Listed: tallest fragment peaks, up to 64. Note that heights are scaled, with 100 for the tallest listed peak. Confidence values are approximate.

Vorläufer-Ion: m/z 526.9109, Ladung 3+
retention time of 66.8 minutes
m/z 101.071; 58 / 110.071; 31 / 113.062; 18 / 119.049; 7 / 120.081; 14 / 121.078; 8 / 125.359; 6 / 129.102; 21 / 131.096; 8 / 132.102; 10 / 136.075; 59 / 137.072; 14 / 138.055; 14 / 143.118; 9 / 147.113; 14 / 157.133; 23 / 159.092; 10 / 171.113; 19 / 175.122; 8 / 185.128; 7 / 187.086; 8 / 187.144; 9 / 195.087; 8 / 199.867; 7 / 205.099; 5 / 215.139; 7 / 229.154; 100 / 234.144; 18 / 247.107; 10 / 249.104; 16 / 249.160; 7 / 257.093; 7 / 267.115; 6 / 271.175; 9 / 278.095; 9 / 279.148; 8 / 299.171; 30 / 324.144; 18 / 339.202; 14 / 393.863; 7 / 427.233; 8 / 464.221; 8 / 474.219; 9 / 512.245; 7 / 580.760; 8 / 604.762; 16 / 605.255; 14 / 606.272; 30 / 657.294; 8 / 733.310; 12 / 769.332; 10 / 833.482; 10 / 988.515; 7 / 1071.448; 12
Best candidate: LAWHGSGTYDQESK
Estimated confidence: high, 99%
Monoisotopic mass: 1577.7110 Da
Error: -0.1 ppm
Intensity explained: 40%
Residues the ladder does not order: G5-T8, D10-E12
Peaks accounted for: 136.08 [Y immonium] | 101.07 [Q immonium] | 110.07 [H immonium] | 606.27 [y5] | 157.13 [a2] | 129.10 [y1-H2O] | 234.14 [y2] | 604.76 [y11++] | 147.11 [y1] | 733.31 [y13++] | 1071.45 [y10] | 769.33 [y6] | 159.09 [W immonium] | 474.22 [y4-NH3] | 185.13 [b2]

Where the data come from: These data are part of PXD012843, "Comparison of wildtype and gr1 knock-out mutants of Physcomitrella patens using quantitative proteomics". Taxon: Physcomitrium patens. Recorded for this sample: material: protonema; treatment: high light; time: 1 h; mixed genotypes: wild type background (plastid roGFP2 sensor line) and gr1 knockout. Digestion was done with trypsin. Spectra were acquired by HCD fragmentation; the instrument was Q Exactive.